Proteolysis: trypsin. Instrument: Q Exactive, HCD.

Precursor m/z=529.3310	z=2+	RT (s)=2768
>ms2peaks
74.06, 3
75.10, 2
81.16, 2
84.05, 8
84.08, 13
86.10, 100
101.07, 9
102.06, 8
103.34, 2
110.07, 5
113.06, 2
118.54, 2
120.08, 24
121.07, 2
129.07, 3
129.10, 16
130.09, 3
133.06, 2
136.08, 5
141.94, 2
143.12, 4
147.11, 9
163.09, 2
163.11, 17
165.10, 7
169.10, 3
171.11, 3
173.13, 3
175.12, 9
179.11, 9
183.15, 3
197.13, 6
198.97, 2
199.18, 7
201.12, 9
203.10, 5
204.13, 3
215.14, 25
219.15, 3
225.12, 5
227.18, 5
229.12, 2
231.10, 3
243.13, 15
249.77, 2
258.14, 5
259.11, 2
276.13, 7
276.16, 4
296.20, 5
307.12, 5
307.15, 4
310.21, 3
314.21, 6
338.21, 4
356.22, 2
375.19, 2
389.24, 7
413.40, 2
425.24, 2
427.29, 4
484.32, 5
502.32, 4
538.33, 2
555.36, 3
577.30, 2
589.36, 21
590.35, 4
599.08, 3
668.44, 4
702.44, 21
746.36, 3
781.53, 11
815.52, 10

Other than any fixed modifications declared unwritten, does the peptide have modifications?
No modification to report.

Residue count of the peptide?
A total of 9 residues.

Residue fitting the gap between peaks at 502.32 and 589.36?
Subtraction gives 87.04, which matches the residue mass of serine (S) (87.03).

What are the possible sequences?
1. ELIISIIEK [99%]

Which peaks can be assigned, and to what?
86.10: immonium L/I, 215.14: a2, 702.44: y6, 589.36: y5, 129.10: y1-18, 243.13: b2, 84.08: immonium K-17, 815.52: y7, 201.12: int(IS), 147.11: y1, 84.05: immonium E-18, 102.06: a1, 389.24: y3, 199.18: int(LI-28), 314.21: int(IIS), 227.18: int(LI), 258.14: y2-18, 225.12: b2-18, 296.20: int(IIS-18), 338.21: b3-18, 502.32: y4, 427.29: int(LIIS), 173.13: int(IS-28), 130.09: y1-17, 356.22: b3

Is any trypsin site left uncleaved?
Count: 0.

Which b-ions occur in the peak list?
b2 and b3.

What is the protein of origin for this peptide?
Iron-only hydrogenase maturation rSAM protein HydG (hydG, B0MAS3, Anaerostipes caccae), residues 33 to 41.